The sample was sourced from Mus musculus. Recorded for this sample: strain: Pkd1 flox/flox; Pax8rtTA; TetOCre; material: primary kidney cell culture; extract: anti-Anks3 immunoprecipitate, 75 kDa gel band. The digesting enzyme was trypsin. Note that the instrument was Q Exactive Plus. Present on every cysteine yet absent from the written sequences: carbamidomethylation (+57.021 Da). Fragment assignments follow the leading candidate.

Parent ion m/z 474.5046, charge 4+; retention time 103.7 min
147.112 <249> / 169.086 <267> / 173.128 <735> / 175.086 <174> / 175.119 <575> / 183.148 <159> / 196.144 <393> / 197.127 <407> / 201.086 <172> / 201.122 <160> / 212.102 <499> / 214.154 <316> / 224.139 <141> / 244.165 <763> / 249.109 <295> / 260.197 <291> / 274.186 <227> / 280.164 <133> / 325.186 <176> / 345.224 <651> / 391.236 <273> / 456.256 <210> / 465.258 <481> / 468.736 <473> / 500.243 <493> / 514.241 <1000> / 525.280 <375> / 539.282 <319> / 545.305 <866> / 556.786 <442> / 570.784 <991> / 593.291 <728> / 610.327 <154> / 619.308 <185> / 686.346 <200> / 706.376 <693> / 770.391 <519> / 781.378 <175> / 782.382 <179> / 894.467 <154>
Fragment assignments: 175.119 y1, 274.186 y2, 345.224 y3, 456.256 y4-H2O, 514.241 b9^2+, 545.305 y5, 570.784 b10^2+, 619.308 b11^2+, 770.391 b7
Proposed sequence: LGPHIDHPCLPLAEAVR (prob. 99%)
Modifications: only the fixed ones; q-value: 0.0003; Precursor neutral mass: 1893.989 Da